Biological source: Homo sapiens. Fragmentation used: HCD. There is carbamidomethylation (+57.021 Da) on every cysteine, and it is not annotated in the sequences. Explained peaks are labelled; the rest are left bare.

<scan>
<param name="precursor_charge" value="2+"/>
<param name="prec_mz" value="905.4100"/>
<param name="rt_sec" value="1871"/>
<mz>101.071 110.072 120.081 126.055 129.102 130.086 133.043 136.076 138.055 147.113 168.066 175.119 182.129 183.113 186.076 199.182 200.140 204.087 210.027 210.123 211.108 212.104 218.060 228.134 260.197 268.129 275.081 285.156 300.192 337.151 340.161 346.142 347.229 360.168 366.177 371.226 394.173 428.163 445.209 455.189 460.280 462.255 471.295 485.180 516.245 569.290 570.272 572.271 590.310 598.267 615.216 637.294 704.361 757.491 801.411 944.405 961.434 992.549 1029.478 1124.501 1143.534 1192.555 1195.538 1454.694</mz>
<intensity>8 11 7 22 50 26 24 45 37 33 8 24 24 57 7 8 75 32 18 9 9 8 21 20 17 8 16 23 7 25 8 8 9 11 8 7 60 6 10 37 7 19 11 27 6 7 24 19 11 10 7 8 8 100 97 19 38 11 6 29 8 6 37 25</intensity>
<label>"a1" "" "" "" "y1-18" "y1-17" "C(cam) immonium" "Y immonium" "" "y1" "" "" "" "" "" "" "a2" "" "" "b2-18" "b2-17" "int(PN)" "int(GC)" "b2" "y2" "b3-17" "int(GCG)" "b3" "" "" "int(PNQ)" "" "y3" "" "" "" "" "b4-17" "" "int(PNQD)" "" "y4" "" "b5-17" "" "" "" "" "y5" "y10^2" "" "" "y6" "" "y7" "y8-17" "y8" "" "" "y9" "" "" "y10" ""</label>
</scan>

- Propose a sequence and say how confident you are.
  {"QVGCGIAYCPNQDSLK": "strong"}

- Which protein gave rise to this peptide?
  Cysteine-rich secretory protein 2 (CRISP2, P16562), residues 147 to 162.